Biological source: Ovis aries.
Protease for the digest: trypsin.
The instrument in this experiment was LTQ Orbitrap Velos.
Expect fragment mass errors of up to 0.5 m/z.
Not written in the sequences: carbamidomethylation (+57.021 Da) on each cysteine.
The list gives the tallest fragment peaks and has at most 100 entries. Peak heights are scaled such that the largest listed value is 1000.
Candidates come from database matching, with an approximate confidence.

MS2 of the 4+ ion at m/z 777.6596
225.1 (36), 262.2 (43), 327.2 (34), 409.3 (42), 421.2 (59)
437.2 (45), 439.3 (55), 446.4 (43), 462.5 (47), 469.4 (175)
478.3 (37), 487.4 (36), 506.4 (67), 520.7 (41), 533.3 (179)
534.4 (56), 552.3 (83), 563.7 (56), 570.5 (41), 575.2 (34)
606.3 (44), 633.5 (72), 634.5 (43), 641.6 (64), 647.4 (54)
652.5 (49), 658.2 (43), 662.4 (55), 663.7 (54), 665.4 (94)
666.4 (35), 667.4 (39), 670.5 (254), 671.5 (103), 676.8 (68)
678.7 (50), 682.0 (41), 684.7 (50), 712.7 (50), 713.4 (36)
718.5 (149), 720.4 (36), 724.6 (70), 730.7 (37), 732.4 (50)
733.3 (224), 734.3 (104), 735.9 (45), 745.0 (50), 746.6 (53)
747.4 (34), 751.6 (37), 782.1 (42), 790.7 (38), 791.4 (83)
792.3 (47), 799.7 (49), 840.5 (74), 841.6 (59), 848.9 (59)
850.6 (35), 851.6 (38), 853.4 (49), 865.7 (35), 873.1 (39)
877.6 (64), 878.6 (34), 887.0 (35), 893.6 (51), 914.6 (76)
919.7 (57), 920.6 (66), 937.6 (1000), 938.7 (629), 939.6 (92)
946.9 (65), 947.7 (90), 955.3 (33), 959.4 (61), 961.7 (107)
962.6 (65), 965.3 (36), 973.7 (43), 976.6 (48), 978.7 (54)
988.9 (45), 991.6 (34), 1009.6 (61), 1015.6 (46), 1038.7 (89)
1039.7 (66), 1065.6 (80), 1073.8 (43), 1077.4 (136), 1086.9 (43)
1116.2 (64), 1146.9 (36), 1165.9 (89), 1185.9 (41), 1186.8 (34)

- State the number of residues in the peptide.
  Length: 28 residues.

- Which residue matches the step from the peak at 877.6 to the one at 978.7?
  Observed 101.1, residue mass 101.0, matched to threonine (T).

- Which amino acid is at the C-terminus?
  K, lysine.

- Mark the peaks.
  y2 +DK (262.2) | y5 +ASL (533.3) | y6 +H (670.5) | y8 +AV (840.5) | y9 +P (937.6) | y9++ (469.4) | y10 +T (1038.7) | y19++ (1065.6) | y21++ +VT (1165.9) | b5 (552.3) | b6 +L (665.4) | b8 +LV (877.6) | b9 +T (978.7) | b6-H2O (647.4) | b19-H2O++ or b19-NH3++ (1077.4) | b6 isotope (666.4) | y6 isotope (671.5) | b8 isotope (878.6) | y9 isotope (938.7) | y10 isotope (1039.7)

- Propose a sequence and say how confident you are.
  {"LLSHTLLVTLACHHPNDFTPAVHASLDK": "99%"}

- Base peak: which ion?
  Identity of m/z 937.6: y9 - the last 9 residues (PAVHASLDK), charge 1+.